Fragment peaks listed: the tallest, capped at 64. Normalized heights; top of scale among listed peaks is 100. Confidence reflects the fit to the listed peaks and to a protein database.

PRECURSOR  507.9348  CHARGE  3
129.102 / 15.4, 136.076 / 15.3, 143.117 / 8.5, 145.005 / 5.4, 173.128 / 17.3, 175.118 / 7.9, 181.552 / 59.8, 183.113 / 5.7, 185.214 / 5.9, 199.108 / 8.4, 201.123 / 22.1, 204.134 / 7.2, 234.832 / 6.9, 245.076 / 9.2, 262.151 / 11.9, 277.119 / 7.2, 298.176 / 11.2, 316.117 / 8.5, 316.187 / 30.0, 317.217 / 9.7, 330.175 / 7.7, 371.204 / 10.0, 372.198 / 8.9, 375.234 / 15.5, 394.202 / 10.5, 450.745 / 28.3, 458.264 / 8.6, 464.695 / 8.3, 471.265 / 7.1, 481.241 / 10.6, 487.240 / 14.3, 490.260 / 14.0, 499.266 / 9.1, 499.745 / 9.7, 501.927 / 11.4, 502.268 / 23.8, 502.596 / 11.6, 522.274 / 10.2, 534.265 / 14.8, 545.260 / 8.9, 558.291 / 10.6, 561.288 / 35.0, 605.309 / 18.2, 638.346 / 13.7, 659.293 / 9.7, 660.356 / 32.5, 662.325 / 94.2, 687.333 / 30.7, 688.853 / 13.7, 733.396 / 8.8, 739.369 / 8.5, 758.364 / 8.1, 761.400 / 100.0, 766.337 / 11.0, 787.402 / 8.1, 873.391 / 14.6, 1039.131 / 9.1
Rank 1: RVDYAGVTVDELGK
Estimated probability: 0.99
Chemical formula: C66H108N18O23
Theoretical neutral mass: 1520.7835 Da
Bonds covered: 9 of 13
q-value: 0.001
Taxon: Mus musculus
Precursor neutral mass: 1520.783 Da
Residues the ladder does not order: R1-D3, D10-E11, G13-K14
Peak labels: y1-H2O = 129.102, imm. Y = 136.076, int VT-CO = 173.128, int VT-H2O = 183.113, int VT = 201.123, y2 = 204.134, int DE = 245.076, y3 = 317.217, b3 = 371.204, b7-H2O++ = 372.198, precursor-H2O+++ = 501.927, b4 = 534.265, y5 = 561.288, b5 = 605.309, y6 = 660.356, b6 = 662.325, a7 = 733.396, b7 = 761.400

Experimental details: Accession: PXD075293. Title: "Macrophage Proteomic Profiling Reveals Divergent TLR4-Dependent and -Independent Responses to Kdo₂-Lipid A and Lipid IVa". The material is from Mus musculus. Conditions of this sample: strain: immortalized bone-marrow-derived macrophages (iBMDM); material: cells; genotype: AOAH knockout; treatment: Pam3CSK4 priming then transfected Kdo2-lipid A (double stimulation); time: 6 h priming then 24 h transfection. Digest: trypsin. Acquisition: HCD on LTQ Orbitrap Elite.